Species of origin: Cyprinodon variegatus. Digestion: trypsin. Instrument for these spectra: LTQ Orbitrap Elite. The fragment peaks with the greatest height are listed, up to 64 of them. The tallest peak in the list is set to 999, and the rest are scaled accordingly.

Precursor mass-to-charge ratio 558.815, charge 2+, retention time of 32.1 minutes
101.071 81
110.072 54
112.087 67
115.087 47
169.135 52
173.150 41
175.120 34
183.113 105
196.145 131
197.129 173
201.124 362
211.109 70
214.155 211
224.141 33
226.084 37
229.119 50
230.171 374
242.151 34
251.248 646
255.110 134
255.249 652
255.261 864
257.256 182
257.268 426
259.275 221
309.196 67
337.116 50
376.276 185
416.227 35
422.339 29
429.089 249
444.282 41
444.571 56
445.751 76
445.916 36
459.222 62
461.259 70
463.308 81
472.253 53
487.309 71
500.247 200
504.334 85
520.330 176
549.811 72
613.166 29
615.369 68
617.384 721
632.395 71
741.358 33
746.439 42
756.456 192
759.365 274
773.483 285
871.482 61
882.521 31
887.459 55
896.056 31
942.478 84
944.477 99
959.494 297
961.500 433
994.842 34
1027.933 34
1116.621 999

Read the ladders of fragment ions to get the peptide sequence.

A precursor at m/z 558.815 with charge 2+ means a neutral mass of 1115.615 Da.

y ladder from the C-terminus, baseline water + proton = 19.018:
y1 376.276: +357.258 = K(+229.16)
y2 463.308: +87.032 = S
y3 520.330: +57.022 = G
y4 617.384: +97.054 = P
y5 773.483: +156.099 = R
From: last y ion; to: whole peptide (MH+); difference: 343.14 = a stretch of undetermined residues

b ions: N-terminus first, starting mass one proton (1.007):
b2 229.119: +228.112 = possibly D + L/I, or E + V, or M + P
b4 500.247: +271.128 = possibly D + R
b ion 741.358: +241.111 = a stretch of undetermined residues
Gap from the last b ion to MH+ - H2O: 357.25 = K(+229.16)

Between the cleavages of b 229.119 and y 773.483, by the precursor mass: 115.03 = D

These singly charged ions give only part of the sequence: {228.112}DRPGSK[+229.1629].

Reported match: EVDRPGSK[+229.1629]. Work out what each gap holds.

The gap of 228.112 is EV, calculated 228.111.
The whole peptide comes to 1115.614 Da, against 1115.615 measured.

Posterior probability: 99%
Fragment annotation: 376.276 y1+, 463.308 y2+, 520.330 y3+, 617.384 y4+, 309.196 y4++, 773.483 y5+, 229.119 b2+, 500.247 b4+, 741.358 b7+, 756.456 y5-NH3+, 871.482 y6-NH3+, 211.109 b2-H2O+, 201.124 a2+, 472.253 a4+, 549.811 precursor-H2O++, 1116.621 precursor+, 112.087 immonium R-NH3, 230.171 tag ion